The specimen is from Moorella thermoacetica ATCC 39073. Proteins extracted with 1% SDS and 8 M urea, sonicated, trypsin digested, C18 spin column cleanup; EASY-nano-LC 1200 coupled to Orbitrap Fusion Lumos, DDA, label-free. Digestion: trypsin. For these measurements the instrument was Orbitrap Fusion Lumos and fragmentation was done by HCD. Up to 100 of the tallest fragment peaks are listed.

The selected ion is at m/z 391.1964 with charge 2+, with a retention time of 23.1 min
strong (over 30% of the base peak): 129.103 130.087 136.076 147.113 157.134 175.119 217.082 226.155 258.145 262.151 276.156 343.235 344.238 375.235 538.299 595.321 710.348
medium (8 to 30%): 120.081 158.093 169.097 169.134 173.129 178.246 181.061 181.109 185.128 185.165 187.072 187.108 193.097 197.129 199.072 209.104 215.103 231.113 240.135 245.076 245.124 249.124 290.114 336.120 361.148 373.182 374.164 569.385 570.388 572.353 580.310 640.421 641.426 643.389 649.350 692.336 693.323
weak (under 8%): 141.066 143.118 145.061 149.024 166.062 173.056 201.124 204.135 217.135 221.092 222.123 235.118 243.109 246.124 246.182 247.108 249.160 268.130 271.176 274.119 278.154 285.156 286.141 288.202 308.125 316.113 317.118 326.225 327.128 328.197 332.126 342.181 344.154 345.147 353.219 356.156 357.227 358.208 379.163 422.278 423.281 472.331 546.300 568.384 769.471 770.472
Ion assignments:
m/z 175.119: y1
m/z 595.321: y5
m/z 375.235: y3
m/z 262.151: y2
m/z 710.348: y6
m/z 136.076: immonium Y
m/z 538.299: y4
m/z 158.093: y1-NH3
m/z 245.124: y2-NH3
m/z 187.072: b2
m/z 692.336: y6-H2O
m/z 693.323: y6-NH3
m/z 336.120: internal N(deam)GY
m/z 358.208: y3-NH3
m/z 357.227: y3-H2O
Best hit: AN(deam)GYLSR [0.99]
PTMs: deamidation on N2
Chemical formula: C33H52N10O12
Monoisotopic mass: 780.3766 Da
Error: +2.1 ppm
Matched intensity: 30%
Bond coverage: 6 of 6
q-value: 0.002
From protein: Xylose transport system permease protein XylH (Moth_2020, Q2RGX3)
Position in protein: 20-26
Species: Moorella thermoacetica
Observed mass: 780.378 Da